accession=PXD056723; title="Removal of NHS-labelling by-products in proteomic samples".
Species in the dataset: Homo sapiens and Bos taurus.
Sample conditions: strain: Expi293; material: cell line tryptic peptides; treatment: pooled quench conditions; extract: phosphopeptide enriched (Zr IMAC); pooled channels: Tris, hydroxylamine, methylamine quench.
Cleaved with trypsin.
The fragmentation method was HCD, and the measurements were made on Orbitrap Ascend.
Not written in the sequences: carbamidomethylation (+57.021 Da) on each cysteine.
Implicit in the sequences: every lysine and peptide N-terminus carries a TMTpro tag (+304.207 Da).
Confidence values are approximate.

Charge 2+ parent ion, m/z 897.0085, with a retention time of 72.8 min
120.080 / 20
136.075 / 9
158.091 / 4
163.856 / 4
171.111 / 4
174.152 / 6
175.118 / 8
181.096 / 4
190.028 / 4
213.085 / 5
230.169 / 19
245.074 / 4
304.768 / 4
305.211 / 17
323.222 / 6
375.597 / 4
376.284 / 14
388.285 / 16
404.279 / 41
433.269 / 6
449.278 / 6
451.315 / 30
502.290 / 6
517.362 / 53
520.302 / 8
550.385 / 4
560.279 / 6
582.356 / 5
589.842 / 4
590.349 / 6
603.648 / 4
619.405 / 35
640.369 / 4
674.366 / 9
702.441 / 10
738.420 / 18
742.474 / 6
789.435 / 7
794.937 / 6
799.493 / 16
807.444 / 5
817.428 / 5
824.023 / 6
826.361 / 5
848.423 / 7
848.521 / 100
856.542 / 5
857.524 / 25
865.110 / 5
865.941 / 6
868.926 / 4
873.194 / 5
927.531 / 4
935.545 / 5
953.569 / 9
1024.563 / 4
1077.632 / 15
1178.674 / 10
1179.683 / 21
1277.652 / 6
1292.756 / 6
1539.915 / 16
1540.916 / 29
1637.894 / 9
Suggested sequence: VLPQGPPT[Phospho]PAK
Match probability: 99%
Competing matches: none found
Mods: phosphorylation on T8 | Elemental formula: C67[13C]14H136N15[15N]4O23P | Monoisotopic mass: 1792.0145 Da | Share of listed intensity explained: 33% | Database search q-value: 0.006 | Stretches of unproven order: P3-Q4, P6-T8, P9-A10
Peaks accounted for:
120.080 / 20 "n/a"
136.075 / 9 "n/a"
158.091 / 4 "n/a"
163.856 / 4 "n/a"
171.111 / 4 "n/a"
174.152 / 6 "n/a"
175.118 / 8 "n/a"
181.096 / 4 "n/a"
190.028 / 4 "n/a"
213.085 / 5 "n/a"
230.169 / 19 "n/a"
245.074 / 4 "n/a"
304.768 / 4 "n/a"
305.211 / 17 "tag ion"
323.222 / 6 "n/a"
375.597 / 4 "n/a"
376.284 / 14 "a1+"
388.285 / 16 "n/a"
404.279 / 41 "b1+"
433.269 / 6 "n/a"
449.278 / 6 "n/a"
451.315 / 30 "y1+"
502.290 / 6 "n/a"
517.362 / 53 "b2+"
520.302 / 8 "n/a"
550.385 / 4 "n/a"
560.279 / 6 "n/a"
582.356 / 5 "n/a"
589.842 / 4 "y9-H3PO4++"
590.349 / 6 "n/a"
603.648 / 4 "n/a"
619.405 / 35 "y3+"
640.369 / 4 "n/a"
674.366 / 9 "n/a"
702.441 / 10 "y4-H3PO4+"
738.420 / 18 "n/a"
742.474 / 6 "b4+"
789.435 / 7 "n/a"
794.937 / 6 "n/a"
799.493 / 16 "b5+"
807.444 / 5 "n/a"
817.428 / 5 "n/a"
824.023 / 6 "n/a"
826.361 / 5 "n/a"
848.423 / 7 "n/a"
848.521 / 100 "n/a"
856.542 / 5 "n/a"
857.524 / 25 "n/a"
865.110 / 5 "n/a"
865.941 / 6 "n/a"
868.926 / 4 "n/a"
873.194 / 5 "n/a"
927.531 / 4 "n/a"
935.545 / 5 "n/a"
953.569 / 9 "y7-H3PO4+"
1024.563 / 4 "n/a"
1077.632 / 15 "n/a"
1178.674 / 10 "y9-H3PO4+"
1179.683 / 21 "n/a"
1277.652 / 6 "n/a"
1292.756 / 6 "n/a"
1539.915 / 16 "n/a"
1540.916 / 29 "n/a"
1637.894 / 9 "n/a"